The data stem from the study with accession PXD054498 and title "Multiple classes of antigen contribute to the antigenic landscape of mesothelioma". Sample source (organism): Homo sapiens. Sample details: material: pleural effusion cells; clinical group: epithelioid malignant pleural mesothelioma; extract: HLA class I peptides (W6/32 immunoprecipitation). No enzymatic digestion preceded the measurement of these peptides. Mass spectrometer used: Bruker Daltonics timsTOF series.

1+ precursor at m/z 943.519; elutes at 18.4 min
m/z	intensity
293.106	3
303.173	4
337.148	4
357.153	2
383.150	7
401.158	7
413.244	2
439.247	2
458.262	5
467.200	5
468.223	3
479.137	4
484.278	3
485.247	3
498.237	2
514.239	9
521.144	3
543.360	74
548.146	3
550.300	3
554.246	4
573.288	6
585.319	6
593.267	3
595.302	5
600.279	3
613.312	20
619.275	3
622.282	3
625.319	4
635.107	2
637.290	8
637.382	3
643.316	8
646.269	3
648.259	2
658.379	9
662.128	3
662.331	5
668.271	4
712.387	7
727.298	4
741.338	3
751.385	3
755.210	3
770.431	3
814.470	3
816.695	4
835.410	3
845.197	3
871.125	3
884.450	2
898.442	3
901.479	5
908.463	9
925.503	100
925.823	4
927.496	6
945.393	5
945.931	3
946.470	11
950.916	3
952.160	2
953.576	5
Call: EVGDIVVGR
ID confidence: secure, 99%
Not ruled out: none in contention
Modifications: none; Chemical formula: C40H70N12O14; Calculated monoisotopic mass: 942.5134 Da; Intensity explained: 56%; Bonds covered: 6 of 8; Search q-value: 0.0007; Species: Homo sapiens; Order not shown by the fragments: V2-G3, G8-R9
Ions assigned: 543.36 = y5 | 658.38 = y6 | 814.47 = y8 | 401.16 = b4 | 514.24 = b5 | 613.31 = b6 | 712.39 = b7 | 413.24 = y4-NH3 | 383.15 = b4-H2O | 595.30 = b6-H2O | 751.39 = b8-H2O | 585.32 = a6 | 925.50 = parent-H2O